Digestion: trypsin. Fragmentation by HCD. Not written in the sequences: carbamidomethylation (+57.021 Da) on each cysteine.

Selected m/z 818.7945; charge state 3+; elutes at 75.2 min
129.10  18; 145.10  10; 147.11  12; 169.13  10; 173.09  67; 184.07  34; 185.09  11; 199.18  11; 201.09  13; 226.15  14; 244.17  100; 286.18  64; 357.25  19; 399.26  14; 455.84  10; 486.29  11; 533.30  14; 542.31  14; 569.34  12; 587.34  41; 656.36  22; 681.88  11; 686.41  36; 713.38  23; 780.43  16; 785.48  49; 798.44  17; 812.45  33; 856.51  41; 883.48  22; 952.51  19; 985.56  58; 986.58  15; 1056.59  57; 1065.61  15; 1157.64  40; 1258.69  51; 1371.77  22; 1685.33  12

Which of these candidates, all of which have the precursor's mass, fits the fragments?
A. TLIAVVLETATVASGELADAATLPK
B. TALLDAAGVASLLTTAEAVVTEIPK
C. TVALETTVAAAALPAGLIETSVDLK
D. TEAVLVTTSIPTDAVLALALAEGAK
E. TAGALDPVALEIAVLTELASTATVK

B

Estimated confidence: 99%
Fragment assignments: y1 at 147.11 | y2 at 244.17 | y3 at 357.25 | y4 at 486.29 | y5 at 587.34 | y6 at 686.41 | y7 at 785.48 | y8 at 856.51 | y9 at 985.56 | y10 at 1056.59 | y11 at 1157.64 | y12 at 1258.69 | y13 at 1371.77 | b2 at 173.09 | b3 at 286.18 | b4 at 399.26 | b7 at 656.36 | b8 at 713.38 | b9 at 812.45 | b10 at 883.48 | y1-H2O at 129.10 | y2-H2O at 226.15 | y5-H2O at 569.34 | b11-H2O at 952.51 | a2 at 145.10 | internal AE at 201.09